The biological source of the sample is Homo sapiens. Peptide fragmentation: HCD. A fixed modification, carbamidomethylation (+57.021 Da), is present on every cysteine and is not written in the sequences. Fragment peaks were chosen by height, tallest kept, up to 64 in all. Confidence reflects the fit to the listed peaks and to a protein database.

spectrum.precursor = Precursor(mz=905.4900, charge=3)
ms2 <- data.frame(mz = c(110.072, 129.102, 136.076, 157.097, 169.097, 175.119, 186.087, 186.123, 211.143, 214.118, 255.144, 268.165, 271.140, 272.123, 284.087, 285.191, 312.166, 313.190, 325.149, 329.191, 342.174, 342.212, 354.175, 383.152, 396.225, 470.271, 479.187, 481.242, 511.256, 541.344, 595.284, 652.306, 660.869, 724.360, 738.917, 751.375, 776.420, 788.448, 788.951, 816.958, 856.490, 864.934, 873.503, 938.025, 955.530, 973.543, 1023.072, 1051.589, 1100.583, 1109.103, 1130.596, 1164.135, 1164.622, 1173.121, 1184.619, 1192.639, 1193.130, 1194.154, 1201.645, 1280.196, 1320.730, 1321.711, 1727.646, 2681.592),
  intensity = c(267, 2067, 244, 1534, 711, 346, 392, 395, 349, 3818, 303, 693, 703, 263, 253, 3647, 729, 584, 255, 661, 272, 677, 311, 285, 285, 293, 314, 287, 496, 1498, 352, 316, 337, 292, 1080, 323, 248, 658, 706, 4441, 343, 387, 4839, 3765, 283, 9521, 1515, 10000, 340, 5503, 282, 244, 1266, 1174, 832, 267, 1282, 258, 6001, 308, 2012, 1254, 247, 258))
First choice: VGGVGQDGVAELGVRPGGGPVSVELVGPR
How sure: firm, 99%
Alternative assignments: none
Modifications: none; Chemical formula: C117H196N36O38; Theoretical neutral mass: 2713.4511 Da; Error: -1.1 ppm; Matched intensity: 89%; Backbone bonds with an ion: 18 of 28; Order not shown by the fragments: V1-G2, P16-V21, S22-E24, L25-V26, G27-P28
What each peak is: 129.102 a2, 157.097 b2, 175.119 y1, 186.087 GQ internal, 186.123 a3, 214.118 b3, 255.144 y2-NH3, 271.140 GGVG internal, 272.123 DGV internal, 285.191 a4, 312.166 y3-NH3, 313.190 b4, 329.191 y3, 342.174 GVGQ internal, 481.242 b6-NH3, 541.344 y5, 595.284 b7-H2O, 652.306 b8-H2O, 660.869 y14²⁺, 738.917 y15²⁺, 751.375 b9-H2O, 788.448 y16²⁺, 788.951 y16²⁺ isotope, 816.958 y17²⁺, 856.490 y8, 873.503 y18²⁺, 938.025 y19²⁺, 973.543 y20²⁺, 1023.072 y21²⁺, 1051.589 y22²⁺, 1100.583 y23-NH3²⁺, 1109.103 y23²⁺, 1164.135 y24-H2O²⁺, 1164.622 y24-NH3²⁺, 1173.121 y24²⁺, 1184.619 b26-H2O²⁺, 1192.639 y25-H2O²⁺, 1193.130 y25-NH3²⁺, 1201.645 y25²⁺, 1320.730 y14